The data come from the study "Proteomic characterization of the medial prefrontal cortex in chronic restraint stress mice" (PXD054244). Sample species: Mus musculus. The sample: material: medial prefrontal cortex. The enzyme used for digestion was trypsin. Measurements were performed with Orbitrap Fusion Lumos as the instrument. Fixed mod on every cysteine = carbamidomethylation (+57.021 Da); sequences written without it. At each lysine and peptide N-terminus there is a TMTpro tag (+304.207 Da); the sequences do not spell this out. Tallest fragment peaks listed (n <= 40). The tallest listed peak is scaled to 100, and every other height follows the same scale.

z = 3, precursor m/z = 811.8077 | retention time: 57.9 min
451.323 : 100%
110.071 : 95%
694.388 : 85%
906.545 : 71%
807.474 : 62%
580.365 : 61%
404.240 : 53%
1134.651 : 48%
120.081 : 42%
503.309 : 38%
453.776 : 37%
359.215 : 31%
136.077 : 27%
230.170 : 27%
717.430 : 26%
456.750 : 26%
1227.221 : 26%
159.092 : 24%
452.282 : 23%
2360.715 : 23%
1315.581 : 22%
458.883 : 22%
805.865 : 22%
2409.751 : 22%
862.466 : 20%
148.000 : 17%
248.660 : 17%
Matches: {"FQNIVVEILIENHEK": "99%"}
Mods: only the fixed ones; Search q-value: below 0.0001; Protein match: Rho GTPase-activating protein 10 (Arhgap10, Q6Y5D8); Neutral mass: 2432.401 Da; Residues the ladder does not order: Q2-N3, V6-E7, I8-N12
Annotation: 110.071 = imm. H, 120.081 = imm. F, 359.215 = y3^2+, 451.323 = y1, 452.282 = b1, 580.365 = y2, 694.388 = b3, 717.430 = y3, 807.474 = b4, 906.545 = b5, 1134.651 = b7